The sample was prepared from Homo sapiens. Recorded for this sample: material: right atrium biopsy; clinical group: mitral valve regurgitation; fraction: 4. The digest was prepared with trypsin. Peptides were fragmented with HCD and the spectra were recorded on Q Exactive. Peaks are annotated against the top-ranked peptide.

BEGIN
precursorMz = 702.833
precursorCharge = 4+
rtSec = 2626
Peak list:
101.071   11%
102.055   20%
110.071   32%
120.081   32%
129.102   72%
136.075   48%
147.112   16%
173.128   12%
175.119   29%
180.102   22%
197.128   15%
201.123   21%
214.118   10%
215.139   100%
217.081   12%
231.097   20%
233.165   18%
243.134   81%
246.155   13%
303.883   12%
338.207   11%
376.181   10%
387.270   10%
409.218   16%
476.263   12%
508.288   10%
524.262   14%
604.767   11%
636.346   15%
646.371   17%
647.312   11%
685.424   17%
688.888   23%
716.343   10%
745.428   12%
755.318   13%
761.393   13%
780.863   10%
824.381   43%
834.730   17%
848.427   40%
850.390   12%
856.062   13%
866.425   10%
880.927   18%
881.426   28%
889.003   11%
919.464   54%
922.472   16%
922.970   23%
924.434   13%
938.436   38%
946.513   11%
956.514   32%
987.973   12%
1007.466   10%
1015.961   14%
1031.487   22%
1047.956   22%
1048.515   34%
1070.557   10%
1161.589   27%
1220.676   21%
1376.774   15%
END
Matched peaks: 175.119 is y1 +R | 246.155 is y2 +A | 409.218 is y3 +Y | 508.288 is y4 +V | 636.346 is y5 +Q | 924.434 is y7 +C(cam)Q | 604.767 is y9^2+ +HM(ox) | 755.318 is y11^2+ +WD | 1047.956 is y16^2+ | 856.062 is y20^3+ | 243.134 is b2 +LE | 1007.466 is y8-CH4SO | 1015.961 is y16-CH4SO^2+ | 215.139 is a2 | 101.071 is Imm-Q | 102.055 is Imm-E | 110.071 is Imm-H | 136.075 is Imm-Y
Likeliest peptide: LETELKELNTQWDHM(ox)C(cam)QQVYAR [0.99]
Molecular formula: C120H186N34O40S2
Monoisotopic mass: 2807.3007 Da
Intensity explained: 34%
Bond coverage: 10 of 21
Protein's organism: Homo sapiens
Measured neutral mass: 2807.303 Da
Residues whose order the peaks leave open: L1-E2, T3-K6, E7-Q11, W12-D13, H14-M15, C16-Q17